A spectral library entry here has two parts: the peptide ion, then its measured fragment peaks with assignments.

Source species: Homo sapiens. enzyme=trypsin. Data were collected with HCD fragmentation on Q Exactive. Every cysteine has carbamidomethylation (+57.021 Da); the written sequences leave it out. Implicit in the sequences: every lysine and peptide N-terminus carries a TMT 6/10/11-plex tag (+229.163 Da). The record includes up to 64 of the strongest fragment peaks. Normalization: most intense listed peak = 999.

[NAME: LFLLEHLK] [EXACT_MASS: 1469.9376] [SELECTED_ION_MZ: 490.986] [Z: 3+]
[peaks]
120.08; 88 "immonium F"
136.08; 88
159.09; 32
166.06; 24
173.15; 21
175.12; 21
176.16; 28
178.13; 23
188.16; 28
218.15; 21
221.10; 87
223.16; 125 "HL-CO internal"
230.17; 497 "intact tag"
233.17; 34 "FL-CO internal"
248.18; 109
249.10; 100 "EH-H2O internal"
251.15; 83 "HL internal"
261.16; 34 "FL internal"
267.11; 62 "EH internal"
285.13; 19
313.71; 212 "y3(2+)"
315.26; 144 "a1"
331.23; 24
331.25; 23
335.24; 19
342.25; 19
343.25; 413 "b1"
345.20; 36
359.25; 29 "y1-NH3"
365.24; 28
369.23; 35 "y4-H2O(2+)"
375.27; 41
376.28; 934 "y1"
380.19; 35 "LEH internal"
386.26; 23
456.34; 23
458.28; 30
459.31; 108
462.33; 113 "a2"
477.32; 25
487.27; 37
488.36; 39
489.32; 34
489.36; 999 "y2"
505.32; 29
523.31; 33
575.41; 145 "a3"
600.35; 30
602.41; 35
603.41; 893 "b3"
626.42; 170 "y3"
673.35; 26
674.36; 181
688.50; 56 "a4"
713.44; 21
715.50; 19
716.49; 405 "b4"
737.45; 32 "y4-H2O"
755.46; 66 "y4"
784.48; 33
817.54; 77 "a5"
837.42; 31
845.53; 436 "b5"
868.54; 22 "y5"
Estimated confidence: 99%

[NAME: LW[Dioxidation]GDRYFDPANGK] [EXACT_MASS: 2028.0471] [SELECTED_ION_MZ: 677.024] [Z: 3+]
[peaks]
120.08; 240 "immonium F"
136.08; 234 "immonium Y"
141.10; 34
169.10; 35
173.15; 43
175.12; 42
186.15; 42
187.11; 90
188.16; 88
204.13; 115
213.09; 34
230.17; 999 "intact tag"
248.18; 368
267.15; 77
284.12; 47 "DPA internal"
315.26; 125 "a1"
343.25; 186 "b1"
364.23; 42
376.28; 381 "y1"
383.74; 33
392.74; 272
402.22; 82
413.76; 110
430.29; 43
433.30; 150 "y2"
453.75; 115
473.33; 97
475.34; 45
485.33; 117
487.31; 33
505.33; 37
515.30; 170
541.35; 91
547.34; 123 "y3"
561.32; 115 "b2"
575.04; 34
582.27; 48 "DRYF internal"
608.82; 96
618.38; 38 "y4"
621.83; 91
628.34; 46
628.39; 631
657.82; 609 "b8(2+)"
714.43; 34
715.43; 677 "y5"
727.45; 782
733.37; 126 "b4"
754.31; 48
770.42; 83
771.41; 146
784.48; 518
826.52; 268
836.39; 36
865.40; 45
872.45; 87 "b5-NH3"
895.51; 44
897.56; 152
936.97; 89
972.39; 73
978.48; 89
1035.51; 50 "b6-NH3"
1158.51; 101
1199.63; 239
1297.61; 48 "b8-NH3"
Estimated confidence: 90%